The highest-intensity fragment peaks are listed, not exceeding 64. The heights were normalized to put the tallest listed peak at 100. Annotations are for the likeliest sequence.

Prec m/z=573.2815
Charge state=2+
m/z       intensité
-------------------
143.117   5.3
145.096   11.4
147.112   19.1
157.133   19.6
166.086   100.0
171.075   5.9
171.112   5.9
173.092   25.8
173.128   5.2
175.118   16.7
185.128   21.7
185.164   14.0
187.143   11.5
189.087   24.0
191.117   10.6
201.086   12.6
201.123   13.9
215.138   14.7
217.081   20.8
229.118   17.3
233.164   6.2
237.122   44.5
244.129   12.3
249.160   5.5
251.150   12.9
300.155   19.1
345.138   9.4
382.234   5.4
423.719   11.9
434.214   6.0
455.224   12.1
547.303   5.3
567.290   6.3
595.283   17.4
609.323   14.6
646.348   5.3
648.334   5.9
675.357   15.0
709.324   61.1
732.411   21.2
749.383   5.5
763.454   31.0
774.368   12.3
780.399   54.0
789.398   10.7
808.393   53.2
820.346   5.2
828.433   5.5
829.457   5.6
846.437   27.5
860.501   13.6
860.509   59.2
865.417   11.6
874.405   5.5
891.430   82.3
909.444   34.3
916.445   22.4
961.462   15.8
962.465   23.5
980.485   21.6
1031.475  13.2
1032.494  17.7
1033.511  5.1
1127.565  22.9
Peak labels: 166.086 y1 | 891.430 b8-H2O | 709.324 b6 | 780.399 a7 | 808.393 b7 | 237.122 y2 | 909.444 b8 | 173.092 int. TA | 189.087 a2 | 962.465 b9-H2O | 980.485 b9 | 217.081 b2 | 595.283 b5 | 201.123 int. VT | 251.150 int. LH | 455.224 b8++ | 145.096 int. TA-CO | 345.138 b3 | 567.290 a5 | 173.128 int. VT-CO
Suggested sequence: SEQLHNVTAF (99%)
PTMs: none
Chemical formula: C50H76N14O17
Monoisotopic mass: 1144.5513 Da
Matched intensity: 51%
Bonds covered: 7 of 9
Protein match: Deubiquitinating protein VCPIP1 (VCPIP1, Q96JH7)
Protein positions: 1016-1025
Species: Homo sapiens
Measured neutral mass: 1144.548 Da
Cleavage: one end was not made by the enzyme
Order not shown by the fragments: S1-E2, L4-H5

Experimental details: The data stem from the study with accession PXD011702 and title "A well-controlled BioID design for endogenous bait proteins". The biological source of the sample is Homo sapiens. Conditions of this sample: strain: HCT116; material: cells; treatment: doxorubicin and biotin; dose: doxorubicin 1 µM; biotin 50 µM; time: 24 h; medium: McCoy's 5A with dialyzed FBS; extract: streptavidin enrichment of biotinylated proteins. Peptides were generated by digestion with trypsin. Tandem mass spectra were obtained on Q Exactive. Where isotope peaks gave a fragment's charge, it was converted to its singly charged m/z.